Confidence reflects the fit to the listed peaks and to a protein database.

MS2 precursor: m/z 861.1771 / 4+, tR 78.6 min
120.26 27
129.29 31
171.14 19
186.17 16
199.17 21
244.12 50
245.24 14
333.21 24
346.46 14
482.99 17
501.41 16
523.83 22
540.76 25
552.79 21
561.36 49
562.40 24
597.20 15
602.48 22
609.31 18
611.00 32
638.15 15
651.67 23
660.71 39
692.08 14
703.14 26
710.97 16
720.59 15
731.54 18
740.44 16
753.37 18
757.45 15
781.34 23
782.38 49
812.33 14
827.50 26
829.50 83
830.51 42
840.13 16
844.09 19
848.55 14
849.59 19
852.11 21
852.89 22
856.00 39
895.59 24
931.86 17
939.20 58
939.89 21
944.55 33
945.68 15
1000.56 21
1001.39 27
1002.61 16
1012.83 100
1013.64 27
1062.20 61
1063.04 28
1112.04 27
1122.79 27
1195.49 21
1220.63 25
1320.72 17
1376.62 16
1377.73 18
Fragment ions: 120.26 is imm(F), 129.29 is y1-H2O, 333.21 is y2, 346.46 is b6 2+, 561.36 is b11 2+, 611.00 is b12 2+, 660.71 is b13 2+ or y11 2+, 829.50 is y7, 830.51 is y7 M+1, 895.59 is y16 2+, 939.20 is y17 2+, 944.55 is y8, 945.68 is y8 M+1, 1012.83 is y18 2+, 1062.20 is y19 2+ or b21 2+, 1112.04 is y20 2+, 1220.63 is b12, 1376.62 is y12
Peptide matches:
1. KLANYTQMGGGVVVFSLDGKGPYDDPNVGEWK | 90%
PTMs: none
Chemical formula: C155H233N39O48S
Theoretical neutral mass: 3440.6711 Da
Explained intensity: 42%
Backbone bonds with an ion: 10 of 31
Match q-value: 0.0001
Neutral mass: 3440.679 Da
Order not shown by the fragments: K1-T6, Q7-G11, L17-K20, G21-D24, P26-E30, W31-K32

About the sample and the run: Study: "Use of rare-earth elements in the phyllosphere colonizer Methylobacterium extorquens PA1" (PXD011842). Organism: Methylorubrum extorquens PA1. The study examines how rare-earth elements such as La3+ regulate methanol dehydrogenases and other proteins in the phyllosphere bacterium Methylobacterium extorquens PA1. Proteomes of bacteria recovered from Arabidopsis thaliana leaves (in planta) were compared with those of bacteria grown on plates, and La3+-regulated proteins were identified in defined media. Proteolytic enzyme: trypsin. Spectra were acquired by HCD fragmentation; the instrument was Orbitrap Fusion. Fragment m/z values are accurate only to about 0.5.